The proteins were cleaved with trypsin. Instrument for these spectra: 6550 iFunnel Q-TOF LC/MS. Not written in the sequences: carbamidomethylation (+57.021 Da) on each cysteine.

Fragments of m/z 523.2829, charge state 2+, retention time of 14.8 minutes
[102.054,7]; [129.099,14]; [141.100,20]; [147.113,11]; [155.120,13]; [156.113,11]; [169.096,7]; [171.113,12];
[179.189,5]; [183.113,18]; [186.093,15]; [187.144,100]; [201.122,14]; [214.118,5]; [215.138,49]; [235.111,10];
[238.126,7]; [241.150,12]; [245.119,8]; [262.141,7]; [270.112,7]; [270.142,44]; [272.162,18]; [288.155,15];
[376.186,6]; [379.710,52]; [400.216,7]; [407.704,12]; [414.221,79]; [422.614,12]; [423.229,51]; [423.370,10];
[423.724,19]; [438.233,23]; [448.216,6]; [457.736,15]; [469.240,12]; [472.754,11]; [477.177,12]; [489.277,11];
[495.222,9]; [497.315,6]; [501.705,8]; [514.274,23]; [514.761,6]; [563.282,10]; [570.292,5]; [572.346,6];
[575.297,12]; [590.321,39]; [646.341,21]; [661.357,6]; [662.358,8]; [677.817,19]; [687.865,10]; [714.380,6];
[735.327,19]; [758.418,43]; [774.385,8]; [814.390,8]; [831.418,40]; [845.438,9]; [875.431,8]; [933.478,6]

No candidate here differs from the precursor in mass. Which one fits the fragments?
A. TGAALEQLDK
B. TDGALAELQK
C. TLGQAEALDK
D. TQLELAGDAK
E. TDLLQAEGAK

TLGQAEALDK, candidate C. b and y ion matches: 3 for A, 2 for B, 11 for C, 2 for D and 3 for E.

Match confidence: 90%
Annotated peaks:
y1: 147.113
y2: 262.141
y5: 575.297
y5²⁺: 288.155
y6: 646.341
y7: 774.385
y8: 831.418
y9²⁺: 472.754
b2: 215.138
b3: 272.162
b4: 400.216
y8-NH3: 814.390
y8-NH3²⁺: 407.704
a2: 187.144
prec-H2O²⁺: 514.274
prec-NH3²⁺: 514.761
E immonium: 102.054
Probable second peptide in the scan: LSSPATLNSR (2+), giving b2 201.122, y4 489.277, y5 590.321, y6 661.357, y7 758.418